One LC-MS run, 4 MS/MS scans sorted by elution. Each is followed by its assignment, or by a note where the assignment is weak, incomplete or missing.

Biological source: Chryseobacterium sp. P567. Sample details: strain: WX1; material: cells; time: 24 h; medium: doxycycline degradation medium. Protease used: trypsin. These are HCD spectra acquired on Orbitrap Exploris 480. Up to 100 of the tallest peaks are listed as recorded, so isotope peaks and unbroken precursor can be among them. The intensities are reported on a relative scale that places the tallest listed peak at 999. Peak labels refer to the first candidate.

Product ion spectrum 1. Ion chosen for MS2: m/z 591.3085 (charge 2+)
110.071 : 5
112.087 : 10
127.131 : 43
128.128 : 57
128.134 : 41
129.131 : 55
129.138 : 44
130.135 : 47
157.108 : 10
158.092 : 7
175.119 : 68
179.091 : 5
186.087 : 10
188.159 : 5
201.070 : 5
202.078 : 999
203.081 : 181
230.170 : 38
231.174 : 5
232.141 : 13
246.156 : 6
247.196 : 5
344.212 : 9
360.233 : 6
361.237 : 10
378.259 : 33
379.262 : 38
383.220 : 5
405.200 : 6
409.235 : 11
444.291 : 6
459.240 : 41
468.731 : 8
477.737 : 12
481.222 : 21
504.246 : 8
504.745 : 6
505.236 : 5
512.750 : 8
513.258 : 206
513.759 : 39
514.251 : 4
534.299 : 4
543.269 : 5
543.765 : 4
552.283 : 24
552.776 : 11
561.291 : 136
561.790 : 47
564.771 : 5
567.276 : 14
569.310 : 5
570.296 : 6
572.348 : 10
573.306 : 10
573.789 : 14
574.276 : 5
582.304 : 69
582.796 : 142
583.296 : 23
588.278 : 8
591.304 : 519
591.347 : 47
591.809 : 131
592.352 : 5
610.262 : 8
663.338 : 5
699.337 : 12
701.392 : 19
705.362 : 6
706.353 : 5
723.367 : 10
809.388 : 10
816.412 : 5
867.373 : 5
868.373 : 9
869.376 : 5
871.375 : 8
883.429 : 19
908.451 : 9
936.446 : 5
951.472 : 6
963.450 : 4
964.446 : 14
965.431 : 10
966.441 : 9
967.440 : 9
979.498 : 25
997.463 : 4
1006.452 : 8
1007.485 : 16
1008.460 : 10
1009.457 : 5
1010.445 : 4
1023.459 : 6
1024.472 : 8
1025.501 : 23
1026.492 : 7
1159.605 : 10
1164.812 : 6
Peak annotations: y1 (175.119); y2 (246.156); y4 (444.291); y5 (572.348); y6 (723.367); b1 (344.212); b2 (459.240); b3 (610.262); b6 (936.446); b7 (1007.485); y1-18 (157.108); y1-17 (158.092); y6-18 (705.362); y6-17 (706.353); a7 (979.498); precursor-18^2+ (582.304); precursor-17^2+ (582.796); precursor^2+ (591.304); imm(R-17) (112.087); tag ion (230.170); reporter ion (127.131); reporter ion (128.128); reporter ion (128.134); reporter ion (129.131); reporter ion (129.138); reporter ion (130.135); tag ion M+1 (231.174); precursor-17^2+ M+1 (583.296); precursor^2+ M+1 (591.809)
Match: [TMT6plex]-NDEQVVAR, carrying a sodium ion in place of a proton (+21.982 Da) at an undetermined site
Est. probability: 40%
Lower-ranked matches: something else [60%]

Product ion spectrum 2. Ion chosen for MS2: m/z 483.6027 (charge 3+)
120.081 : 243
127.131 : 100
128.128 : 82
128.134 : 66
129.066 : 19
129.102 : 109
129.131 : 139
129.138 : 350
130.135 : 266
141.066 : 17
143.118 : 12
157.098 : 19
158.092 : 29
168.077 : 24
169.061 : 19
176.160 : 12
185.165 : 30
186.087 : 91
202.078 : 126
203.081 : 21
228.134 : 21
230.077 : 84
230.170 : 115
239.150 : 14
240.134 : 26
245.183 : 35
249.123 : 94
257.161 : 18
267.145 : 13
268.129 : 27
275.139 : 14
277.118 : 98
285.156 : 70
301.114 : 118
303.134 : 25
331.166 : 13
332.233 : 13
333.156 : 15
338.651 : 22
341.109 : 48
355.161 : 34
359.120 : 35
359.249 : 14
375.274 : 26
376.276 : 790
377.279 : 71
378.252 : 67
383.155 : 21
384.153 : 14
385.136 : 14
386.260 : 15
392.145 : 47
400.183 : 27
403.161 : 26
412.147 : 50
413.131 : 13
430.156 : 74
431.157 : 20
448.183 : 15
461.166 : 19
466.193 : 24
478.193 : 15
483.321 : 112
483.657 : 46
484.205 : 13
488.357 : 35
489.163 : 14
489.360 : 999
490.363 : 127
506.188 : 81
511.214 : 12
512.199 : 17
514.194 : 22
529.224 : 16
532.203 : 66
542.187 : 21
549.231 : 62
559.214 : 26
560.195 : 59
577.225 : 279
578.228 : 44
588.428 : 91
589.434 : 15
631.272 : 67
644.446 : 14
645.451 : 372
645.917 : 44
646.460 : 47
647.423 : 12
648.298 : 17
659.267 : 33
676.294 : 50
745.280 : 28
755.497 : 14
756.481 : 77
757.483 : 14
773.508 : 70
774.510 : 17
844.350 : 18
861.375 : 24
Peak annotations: y1 (376.276); y2 (489.360); y2^2+ (245.183); y3 (588.428); y4 (645.451); y5 (773.508); b2 (277.118); b3 (392.145); b4 (506.188); b5 (577.225); b6 (676.294); b8 (861.375); y1-17 (359.249); y5-17 (756.481); b4-17 (489.163); b5-18 (559.214); b5-17 (560.195); b6-17 (659.267); b8-17 (844.350); a2 (249.123); a4 (478.193); a5 (549.231); a6 (648.298); internal GV-28 (129.102); internal GV (157.098); internal NA-28 (158.092); internal NA (186.087); internal VQ (228.134); internal DN (230.077); internal NAV (285.156); internal DNA (301.114); internal EDN-18 (341.109); internal EDN (359.120); internal DNAV (400.183); internal EDNA (430.156); imm(F) (120.081); tag ion (230.170); reporter ion (127.131); reporter ion (128.128); reporter ion (128.134); reporter ion (129.131); reporter ion (129.138); reporter ion (130.135); y1 M+1 (377.279); internal EDNA M+1 (431.157); y2 M+1 (490.363); b5 M+1 (578.228); y3 M+1 (589.434); y4 M+1 (646.460); y5-17 M+1 (757.483); y5 M+1 (774.510)
Match: FEDNAVQGVIK[TMT6plex]
Est. probability: 99%

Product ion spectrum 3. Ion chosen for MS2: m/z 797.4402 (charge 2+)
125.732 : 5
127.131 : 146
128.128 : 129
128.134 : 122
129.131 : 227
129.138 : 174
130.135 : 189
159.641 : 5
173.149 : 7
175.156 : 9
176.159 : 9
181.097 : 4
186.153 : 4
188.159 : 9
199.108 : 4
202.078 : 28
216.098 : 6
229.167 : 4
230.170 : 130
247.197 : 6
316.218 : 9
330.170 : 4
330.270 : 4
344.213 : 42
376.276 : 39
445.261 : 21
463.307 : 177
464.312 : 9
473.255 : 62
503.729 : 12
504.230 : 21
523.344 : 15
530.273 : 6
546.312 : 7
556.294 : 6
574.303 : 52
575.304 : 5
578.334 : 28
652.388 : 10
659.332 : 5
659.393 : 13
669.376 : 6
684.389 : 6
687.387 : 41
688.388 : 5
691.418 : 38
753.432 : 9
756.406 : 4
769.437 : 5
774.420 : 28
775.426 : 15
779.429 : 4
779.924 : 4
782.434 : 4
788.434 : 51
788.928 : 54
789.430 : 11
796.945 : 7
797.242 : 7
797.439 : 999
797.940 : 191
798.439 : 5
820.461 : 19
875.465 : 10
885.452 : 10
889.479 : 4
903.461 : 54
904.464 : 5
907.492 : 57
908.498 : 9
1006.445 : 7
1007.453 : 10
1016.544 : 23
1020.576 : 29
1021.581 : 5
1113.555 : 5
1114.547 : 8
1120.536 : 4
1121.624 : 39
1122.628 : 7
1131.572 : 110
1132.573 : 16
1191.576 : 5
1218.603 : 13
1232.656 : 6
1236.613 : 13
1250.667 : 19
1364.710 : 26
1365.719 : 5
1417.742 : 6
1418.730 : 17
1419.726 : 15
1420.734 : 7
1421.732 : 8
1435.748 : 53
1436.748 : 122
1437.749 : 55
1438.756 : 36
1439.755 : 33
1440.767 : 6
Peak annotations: y1 (376.276); y2 (463.307); y3 (578.334); y4 (691.418); y5 (820.461); y6 (907.492); y7 (1020.576); y8 (1121.624); y9 (1250.667); b1 (344.213); b2 (473.255); b3 (574.303); b4 (687.387); b5 (774.420); b6 (903.461); b7 (1016.544); b8 (1131.572); b9 (1218.603); y6-18 (889.479); y9-18 (1232.656); b3-18 (556.294); b4-18 (669.376); b5-18 (756.406); b6-18 (885.452); b8-18 (1113.555); b8-17 (1114.547); a1 (316.218); a2 (445.261); a3 (546.312); a4 (659.393); a6 (875.465); precursor-18^2+ (788.434); precursor^2+ (797.439); tag ion (230.170); reporter ion (127.131); reporter ion (128.128); reporter ion (128.134); reporter ion (129.131); reporter ion (129.138); reporter ion (130.135); y2 M+1 (464.312); b3 M+1 (575.304); b4 M+1 (688.388); b5 M+1 (775.426); precursor^2+ M+1 (797.940); precursor^2+ M+2 (798.439); b6 M+1 (904.464); y6 M+1 (908.498); y7 M+1 (1021.581); y8 M+1 (1122.628); b8 M+1 (1132.573)
Match: [TMT6plex]-NETLSELN[Deamidated]SK[TMT6plex]
Est. probability: 99%

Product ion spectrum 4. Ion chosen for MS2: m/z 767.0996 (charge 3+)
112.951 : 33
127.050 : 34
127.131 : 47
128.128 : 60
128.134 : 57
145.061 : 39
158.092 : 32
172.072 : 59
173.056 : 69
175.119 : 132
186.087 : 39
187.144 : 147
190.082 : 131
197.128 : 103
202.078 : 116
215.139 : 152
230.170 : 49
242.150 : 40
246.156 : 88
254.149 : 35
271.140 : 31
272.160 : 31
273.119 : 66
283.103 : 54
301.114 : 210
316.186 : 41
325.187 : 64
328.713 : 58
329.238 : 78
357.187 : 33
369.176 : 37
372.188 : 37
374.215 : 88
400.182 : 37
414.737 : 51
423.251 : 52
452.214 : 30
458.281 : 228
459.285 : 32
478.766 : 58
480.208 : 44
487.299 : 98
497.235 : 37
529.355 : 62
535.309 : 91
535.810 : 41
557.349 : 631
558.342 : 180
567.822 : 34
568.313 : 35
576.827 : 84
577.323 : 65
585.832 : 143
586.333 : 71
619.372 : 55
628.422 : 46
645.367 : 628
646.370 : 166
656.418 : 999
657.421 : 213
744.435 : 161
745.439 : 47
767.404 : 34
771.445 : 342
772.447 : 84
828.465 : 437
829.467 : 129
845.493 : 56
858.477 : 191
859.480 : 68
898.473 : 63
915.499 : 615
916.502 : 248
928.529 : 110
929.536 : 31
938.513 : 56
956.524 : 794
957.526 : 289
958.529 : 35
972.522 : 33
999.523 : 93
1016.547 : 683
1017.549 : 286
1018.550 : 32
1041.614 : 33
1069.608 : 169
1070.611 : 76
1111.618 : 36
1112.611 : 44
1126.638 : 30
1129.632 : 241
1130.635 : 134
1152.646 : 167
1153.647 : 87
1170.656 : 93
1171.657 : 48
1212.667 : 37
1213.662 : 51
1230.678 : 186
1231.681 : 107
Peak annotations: y1 (175.119); y2 (246.156); y3 (374.215); y4 (487.299); y6 (645.367); y7 (744.435); y8 (858.477); y9 (915.499); y10 (1016.547); y11 (1129.632); y12 (1230.678); b1 (329.238); b2 (458.281); b3 (557.349); b4 (656.418); b5 (771.445); b6 (828.465); b7 (956.524); b8 (1069.608); b9 (1170.656); y1-17 (158.092); y3-17 (357.187); y9-17 (898.473); y10-17 (999.523); y11-18 (1111.618); y11-17 (1112.611); y12-18 (1212.667); y12-17 (1213.662); b7-18 (938.513); b9-18 (1152.646); a3 (529.355); a4 (628.422); a7 (928.529); a8 (1041.614); internal N[Deamidated]G-28 (145.061); internal GN (172.072); internal N[Deamidated]G (173.056); internal GQ (186.087); internal LT-28 (187.144); internal LT-18 (197.128); internal LT (215.139); internal QL (242.150); internal LTG-18 (254.149); internal GNV (271.140); internal LTG (272.160); internal TGN (273.119); internal N[Deamidated]GQ (301.114); internal TLT (316.186); internal TGNV (372.188); internal VN[Deamidated]GQ (400.182); tag ion (230.170); reporter ion (127.131); reporter ion (128.128); reporter ion (128.134); b2 M+1 (459.285); y6 M+1 (646.370); b4 M+1 (657.421); y7 M+1 (745.439); b5 M+1 (772.447); b6 M+1 (829.467); y8 M+1 (859.480); y9 M+1 (916.502); a7 M+1 (929.536); b7 M+1 (957.526); b7 M+2 (958.529); y10 M+1 (1017.549); y10 M+2 (1018.550); b8 M+1 (1070.611); y11 M+1 (1130.635); b9-18 M+1 (1153.647); b9 M+1 (1171.657); y12 M+1 (1231.681)
Match: [TMT6plex]-VEVVN[Deamidated]GQLTLTGNVSALQAR
Est. probability: 99%